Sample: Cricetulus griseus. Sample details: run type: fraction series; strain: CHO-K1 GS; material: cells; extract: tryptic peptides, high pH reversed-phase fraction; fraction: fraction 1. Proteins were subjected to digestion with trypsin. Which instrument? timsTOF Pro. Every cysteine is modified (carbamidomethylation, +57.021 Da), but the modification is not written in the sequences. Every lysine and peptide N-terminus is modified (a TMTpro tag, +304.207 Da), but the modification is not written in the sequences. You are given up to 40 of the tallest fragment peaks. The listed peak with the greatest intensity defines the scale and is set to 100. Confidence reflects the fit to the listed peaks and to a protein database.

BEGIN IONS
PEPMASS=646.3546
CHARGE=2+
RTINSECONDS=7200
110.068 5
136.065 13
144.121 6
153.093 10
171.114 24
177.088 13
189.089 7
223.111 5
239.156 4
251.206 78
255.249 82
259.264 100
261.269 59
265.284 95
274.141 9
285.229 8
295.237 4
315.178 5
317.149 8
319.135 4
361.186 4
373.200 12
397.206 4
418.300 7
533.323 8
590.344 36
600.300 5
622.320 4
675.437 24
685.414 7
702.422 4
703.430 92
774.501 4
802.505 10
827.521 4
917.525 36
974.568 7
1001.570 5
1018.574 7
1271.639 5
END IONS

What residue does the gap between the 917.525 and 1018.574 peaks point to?
It works out to 101.049, which fits threonine (T) (residue mass 101.048).

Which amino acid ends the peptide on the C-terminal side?
Glycine (G)

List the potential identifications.
LDGLVDTPTG
Match confidence: 99%

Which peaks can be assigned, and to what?
177.088 is y2, 274.141 is y3, 418.300 is b1, 533.323 is b2, 590.344 is b3, 703.430 is b4, 802.505 is b5, 917.525 is b6, 1018.574 is b7, 685.414 is b4-H2O, 675.437 is a4, 774.501 is a5

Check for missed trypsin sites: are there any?
No, none.

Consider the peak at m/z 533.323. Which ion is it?
You are looking at b2 at m/z 533.323, which corresponds to the first 2 residues (LD), charge 1+.